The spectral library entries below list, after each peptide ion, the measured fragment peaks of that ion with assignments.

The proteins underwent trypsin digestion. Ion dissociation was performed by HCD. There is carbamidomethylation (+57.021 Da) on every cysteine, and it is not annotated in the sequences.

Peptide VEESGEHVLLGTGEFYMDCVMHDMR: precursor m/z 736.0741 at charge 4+
1504.582 <123> (y11)
1357.507 <256> (y10)
1338.634 <122>
1243.554 <123>
1242.558 <110>
1227.572 <131>
1225.592 <83>
1224.574 <90>
1210.579 <97>
1209.594 <153>
1194.446 <412> (y9)
1161.551 <111>
1111.510 <99>
1103.601 <73>
1095.532 <340>
1063.408 <399> (y8)
1056.983 <123>
1048.474 <75>
1047.996 <94>
1013.451 <240>
1012.967 <84>
1012.424 <238>
997.463 <110> (b18²⁺)
996.474 <226>
984.963 <97>
981.910 <74>
980.472 <101> (b9)
953.503 <135>
950.493 <125>
949.532 <190>
949.364 <73>
948.385 <338> (y7)
924.867 <99> (y15²⁺)
910.921 <185>
909.437 <103>
907.439 <73>
905.396 <104>
902.411 <162>
899.055 <73>
884.376 <149>
881.409 <105>
867.385 <157> (b8)
865.438 <121>
862.459 <112>
853.893 <165>
852.438 <96>
788.354 <111> (y6)
775.381 <77>
768.314 <222> (b7)
752.801 <103> (y11²⁺)
752.361 <86>
747.438 <130>
734.348 <81>
726.309 <102>
724.389 <122>
721.316 <131>
698.382 <105>
690.281 <157>
689.286 <361> (y5)
679.760 <91> (y10²⁺ 13C)
679.264 <84> (y10²⁺)
670.392 <90>
669.247 <77>
639.273 <133>
611.316 <169>
597.731 <96> (y9²⁺)
577.315 <633>
574.245 <137>
558.247 <270> (y4)
554.334 <126>
540.208 <81>
532.208 <85> (y8²⁺)
523.803 <73>
522.193 <77>
514.302 <110>
510.229 <72>
506.722 <82>
471.295 <518>
461.159 <150>
441.253 <277>
428.693 <85>
421.188 <191> (y3)
415.234 <86>
344.198 <529>
334.140 <89> (int(GEF))
325.187 <79>
306.160 <700> (y2)
298.177 <113>
294.182 <228>
284.142 <197>
283.144 <165>
256.144 <82>
245.129 <999>
229.119 <366> (b2)
228.135 <139>
219.149 <96>
217.134 <435>
215.139 <90>
212.103 <76>
211.145 <132>
Confidence: 0.99

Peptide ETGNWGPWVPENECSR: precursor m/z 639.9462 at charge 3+
1231.635 <40>
1181.602 <35>
1164.582 <102>
1077.545 <97>
1023.547 <110>
1019.527 <77>
990.429 <40> (y8)
964.464 <307>
946.454 <42>
922.465 <52>
912.387 <40>
911.371 <93> (b8-NH3)
910.396 <55>
909.410 <34>
906.464 <47>
904.467 <47>
903.471 <34>
891.363 <999> (y7)
874.352 <71>
842.408 <50>
837.416 <38>
835.425 <191>
822.426 <68>
813.408 <46>
804.354 <35>
794.310 <230> (y6)
788.391 <37>
777.293 <41>
762.345 <49>
758.392 <90>
756.359 <32>
755.371 <49>
747.323 <53>
743.377 <39>
722.874 <60>
706.385 <100>
704.396 <37>
702.374 <39>
700.327 <45>
687.321 <34>
666.829 <59>
666.337 <62>
666.262 <46>
665.267 <300> (y5)
648.341 <34>
645.264 <40> (b6)
628.241 <43> (b6-NH3)
616.821 <40>
616.311 <91>
610.228 <48>
574.239 <53>
570.229 <98> (b5-H2O)
559.275 <39>
551.228 <38> (y4)
528.228 <35>
512.274 <49>
510.263 <41>
504.323 <52>
470.191 <34> (int(PENE))
446.185 <324> (y7²⁺)
437.674 <35> (y7-NH3²⁺)
433.188 <35>
422.181 <65> (y3)
391.239 <90>
384.152 <40> (b4-H2O)
341.159 <60> (int(WGP))
319.172 <76>
318.093 <148>
296.197 <80>
284.140 <95>
278.154 <75>
256.145 <53>
243.134 <95>
235.108 <48>
231.098 <37> (b2)
228.135 <34>
227.102 <89>
215.139 <96>
211.144 <35>
207.113 <57>
203.066 <88>
201.123 <213>
200.104 <45>
199.181 <73>
199.108 <129>
187.144 <49>
185.165 <33>
185.092 <37>
183.150 <51>
183.113 <53>
175.119 <127> (y1)
175.072 <35>
173.129 <221>
169.097 <42>
159.092 <175> (imm(W))
157.061 <42>
155.081 <38>
147.113 <101>
136.076 <97>
133.043 <50> (imm(C(cam)))
Confidence: 0.99